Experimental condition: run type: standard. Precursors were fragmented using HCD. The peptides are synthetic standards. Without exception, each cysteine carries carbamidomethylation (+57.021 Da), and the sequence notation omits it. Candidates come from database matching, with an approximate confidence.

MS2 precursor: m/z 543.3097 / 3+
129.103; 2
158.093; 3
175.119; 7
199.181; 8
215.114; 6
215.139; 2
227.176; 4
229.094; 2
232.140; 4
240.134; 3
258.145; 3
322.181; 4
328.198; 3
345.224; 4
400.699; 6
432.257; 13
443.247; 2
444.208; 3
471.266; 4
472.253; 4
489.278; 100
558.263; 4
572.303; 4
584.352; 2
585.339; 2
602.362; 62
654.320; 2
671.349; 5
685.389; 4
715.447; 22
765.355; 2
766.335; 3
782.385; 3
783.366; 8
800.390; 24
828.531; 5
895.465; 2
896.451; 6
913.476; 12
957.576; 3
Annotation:
mz,ion
489.278,y5
602.362,y6
800.390,b7
715.447,y7
432.257,y4
913.476,b8
199.181,internal IL-CO
783.366,b7-NH3
175.119,y1
215.114,y2-NH3
400.699,b7(2+)
896.451,b8-NH3
828.531,y8
671.349,b6
558.263,b5
232.140,y2
227.176,internal IL
471.266,y5-H2O
472.253,y5-NH3
345.224,y3
782.385,b7-H2O
258.145,internal LGS
240.134,internal LGS-H2O
158.093,y1-NH3
328.198,y3-NH3
444.208,internal NSLE
957.576,y9
654.320,b6-NH3
229.094,b2
584.352,y6-H2O
443.247,internal SLEI
895.465,b8-H2O
585.339,y6-NH3
Match: NNKNSLEILLGSIGR [almost certain]
PTMs: none | Calculated monoisotopic mass: 1626.9053 Da | Error: +1.2 ppm | Share of listed intensity explained: 94% | Observed mass: 1626.907 Da | Stretches of unproven order: K3-S5